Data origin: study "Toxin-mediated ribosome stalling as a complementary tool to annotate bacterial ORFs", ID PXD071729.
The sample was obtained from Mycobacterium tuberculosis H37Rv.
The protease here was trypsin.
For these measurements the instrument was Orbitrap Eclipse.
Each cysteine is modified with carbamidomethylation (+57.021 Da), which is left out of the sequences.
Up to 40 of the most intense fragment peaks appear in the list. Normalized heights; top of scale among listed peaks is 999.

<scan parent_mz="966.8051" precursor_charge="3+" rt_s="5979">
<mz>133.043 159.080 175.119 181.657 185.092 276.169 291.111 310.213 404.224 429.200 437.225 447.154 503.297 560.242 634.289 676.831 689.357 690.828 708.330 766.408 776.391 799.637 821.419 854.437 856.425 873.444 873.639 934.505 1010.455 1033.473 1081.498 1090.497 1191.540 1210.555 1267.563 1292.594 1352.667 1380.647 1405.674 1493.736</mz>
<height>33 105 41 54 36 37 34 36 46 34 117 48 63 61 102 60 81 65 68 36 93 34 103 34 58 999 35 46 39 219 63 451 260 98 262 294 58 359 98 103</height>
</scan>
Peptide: MDAELIAEHAEGIIITTGCPSGEVQTR
Confidence in the match: 99%
Modified residues: only the fixed ones
Formula: C121H200N34O44S2
Theoretical neutral mass: 2897.3899 Da
Precursor error: +1.2 ppm
Explained intensity: 86%
Bonds covered: 19 of 26
From protein: DNA polymerase III subunit alpha (dnaE1, P9WNT7)
Neutral mass: 2897.393 Da
Peak assignments: 175.119 = y1 | 276.169 = y2 | 404.224 = y3 | 503.297 = y4 | 689.357 = y6 | 776.391 = y7 | 873.444 = y8 | 437.225 = y8++ | 1033.473 = y9 | 1090.497 = y10 | 1191.540 = y11 | 1292.594 = y12 | 1405.674 = y13 | 447.154 = b4 | 560.242 = b5 | 1010.455 = b9 | 1081.498 = b10 | 1210.555 = b11 | 1267.563 = b12 | 634.289 = b12++ | 1380.647 = b13 | 690.828 = b13++ | 1493.736 = b14 | 854.437 = b16++ | 856.425 = y8-NH3 | 185.092 = internal PS | 429.200 = internal DAEL | 133.043 = imm(C(cam))